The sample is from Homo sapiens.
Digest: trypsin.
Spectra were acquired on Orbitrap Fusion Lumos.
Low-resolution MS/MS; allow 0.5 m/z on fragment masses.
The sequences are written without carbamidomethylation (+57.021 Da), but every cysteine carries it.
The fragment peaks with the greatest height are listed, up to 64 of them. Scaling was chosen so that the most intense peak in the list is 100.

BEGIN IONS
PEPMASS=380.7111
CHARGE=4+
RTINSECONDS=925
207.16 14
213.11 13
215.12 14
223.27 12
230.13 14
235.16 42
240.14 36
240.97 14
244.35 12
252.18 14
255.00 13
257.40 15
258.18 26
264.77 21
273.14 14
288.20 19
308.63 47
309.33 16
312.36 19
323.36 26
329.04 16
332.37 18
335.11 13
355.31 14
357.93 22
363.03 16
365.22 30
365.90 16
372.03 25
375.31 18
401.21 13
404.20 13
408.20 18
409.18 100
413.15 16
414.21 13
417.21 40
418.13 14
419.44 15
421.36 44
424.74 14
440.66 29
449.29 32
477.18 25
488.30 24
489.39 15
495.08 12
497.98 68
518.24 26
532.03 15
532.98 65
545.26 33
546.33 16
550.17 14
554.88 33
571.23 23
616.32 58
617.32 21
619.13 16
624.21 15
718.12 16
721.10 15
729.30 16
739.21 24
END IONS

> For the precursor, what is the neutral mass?
It is 1518.815 Da, since (m/z − 1.00728) × 4 gives that value.

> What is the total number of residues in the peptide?
The peptide is 12 residues long.

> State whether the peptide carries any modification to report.
No, none.

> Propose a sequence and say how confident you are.
#1 QEYEQLIAKNRK: 99%

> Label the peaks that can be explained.
y3 417.21
y4 545.26
y5 616.32
y5++ 308.63
y6 729.30
y6++ 365.22
b2 258.18
b4 550.17
b8++ 488.30
b2-H2O 240.14
a2 230.13
y3 isotope 418.13
y4 isotope 546.33
y5 isotope 617.32